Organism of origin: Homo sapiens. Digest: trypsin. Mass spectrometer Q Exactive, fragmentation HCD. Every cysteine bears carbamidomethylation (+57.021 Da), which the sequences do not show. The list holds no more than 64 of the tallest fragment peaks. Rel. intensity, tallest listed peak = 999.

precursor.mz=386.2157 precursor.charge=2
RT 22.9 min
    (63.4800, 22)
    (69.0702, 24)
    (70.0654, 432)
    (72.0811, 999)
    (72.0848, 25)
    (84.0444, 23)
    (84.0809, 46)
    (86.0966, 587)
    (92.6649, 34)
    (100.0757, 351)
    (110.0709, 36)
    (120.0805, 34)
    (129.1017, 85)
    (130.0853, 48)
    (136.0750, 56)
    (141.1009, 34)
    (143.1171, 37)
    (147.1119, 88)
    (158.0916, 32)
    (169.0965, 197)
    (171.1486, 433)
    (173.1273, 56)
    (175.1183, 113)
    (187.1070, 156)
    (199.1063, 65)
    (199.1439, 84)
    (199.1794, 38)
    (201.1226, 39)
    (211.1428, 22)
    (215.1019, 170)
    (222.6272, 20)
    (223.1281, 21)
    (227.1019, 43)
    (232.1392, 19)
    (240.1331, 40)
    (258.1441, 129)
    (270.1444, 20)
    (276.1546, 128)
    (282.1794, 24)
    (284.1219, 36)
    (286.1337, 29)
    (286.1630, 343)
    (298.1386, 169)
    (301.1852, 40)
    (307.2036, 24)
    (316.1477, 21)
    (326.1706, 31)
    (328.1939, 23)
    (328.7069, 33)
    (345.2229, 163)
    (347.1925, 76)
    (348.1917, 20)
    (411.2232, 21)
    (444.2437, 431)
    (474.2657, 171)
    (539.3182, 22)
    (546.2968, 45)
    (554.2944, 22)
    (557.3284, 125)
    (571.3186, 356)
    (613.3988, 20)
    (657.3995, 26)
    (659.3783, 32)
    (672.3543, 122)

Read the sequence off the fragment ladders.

Precursor m/z 386.2157, charge 2+, neutral mass 770.417 Da.

y-ion ladder, read starting at the C-terminus, from H2O plus a proton (19.018):
y1 147.1119: +128.0941 = K
y2 276.1546: +129.0427 = E
y3 347.1925: +71.0379 = A
y4 444.2437: +97.0512 = P
y5 557.3284: +113.0847 = L/I
y6 672.3543: +115.0259 = D
From the last y ion up to MH+: 99.07 = V

So the match is VDLPAEK, and its mass works out to 770.417 Da. The masses do not tell L from I, so that choice is not read from the ladders.

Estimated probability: 99%
Ion assignments:
P immonium 70.0654
V immonium 72.0811
E-H2O immonium 84.0444
K-NH3 immonium 84.0809
L/I immonium 86.0966
y1-H2O 129.1017
y1-NH3 130.0853
int PA-CO 141.1009
y1 147.1119
int PA 169.0965
a2 187.1070
int LP 211.1428
b2 215.1019
y4^2+ 222.6272
y2-H2O 258.1441
y2 276.1546
int LPA 282.1794
int PAE 298.1386
int DLP 326.1706
y3 347.1925
int LPAE 411.2232
y4 444.2437
y5-H2O 539.3182
y5 557.3284
y6 672.3543